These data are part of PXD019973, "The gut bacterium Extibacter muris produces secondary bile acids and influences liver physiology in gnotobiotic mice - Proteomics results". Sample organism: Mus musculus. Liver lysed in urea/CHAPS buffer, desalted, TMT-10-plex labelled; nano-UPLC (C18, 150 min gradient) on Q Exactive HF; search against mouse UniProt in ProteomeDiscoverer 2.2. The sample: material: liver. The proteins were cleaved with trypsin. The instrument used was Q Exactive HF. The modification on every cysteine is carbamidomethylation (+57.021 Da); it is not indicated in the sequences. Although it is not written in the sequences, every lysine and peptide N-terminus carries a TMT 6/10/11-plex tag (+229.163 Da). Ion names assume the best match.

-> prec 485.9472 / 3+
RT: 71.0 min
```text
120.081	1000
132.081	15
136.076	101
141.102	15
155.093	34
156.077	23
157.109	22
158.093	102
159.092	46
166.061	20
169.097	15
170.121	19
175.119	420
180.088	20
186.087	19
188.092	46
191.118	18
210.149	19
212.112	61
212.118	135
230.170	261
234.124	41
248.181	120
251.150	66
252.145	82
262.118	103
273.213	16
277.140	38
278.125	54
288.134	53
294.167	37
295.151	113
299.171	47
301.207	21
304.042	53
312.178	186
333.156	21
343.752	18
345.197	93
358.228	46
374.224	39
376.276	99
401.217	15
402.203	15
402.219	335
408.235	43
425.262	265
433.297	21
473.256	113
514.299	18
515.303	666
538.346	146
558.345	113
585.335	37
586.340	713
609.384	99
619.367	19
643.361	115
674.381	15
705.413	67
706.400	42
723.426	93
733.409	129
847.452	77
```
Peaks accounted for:
  175.119 y1
  312.178 y2
  425.262 y3
  538.346 y4
  609.384 y5
  723.426 y6
  345.197 b1
  402.219 b2
  515.303 b3
  586.340 b4
  733.409 b5
  847.452 b6
  157.109 y1-18
  158.093 y1-17
  294.167 y2-18
  295.151 y2-17
  408.235 y3-17
  706.400 y6-17
  374.224 a2
  558.345 a4
  705.413 a5
  186.087 internal-NA
  234.124 internal-FN-28
  251.150 internal-IH
  262.118 internal-FN
  299.171 internal-NAL
  333.156 internal-AFN
  120.081 imm F
  230.170 cleaved tag
Proposed sequence: DGLAFNALIHR
Probability correct: 0.99
Lower-ranked matches: -
Modified residues: only the fixed ones | Formula: C63[13C]4H107N18[15N]O17 | Calculated mass: 1454.8197 Da | Neutral mass: 1454.820 Da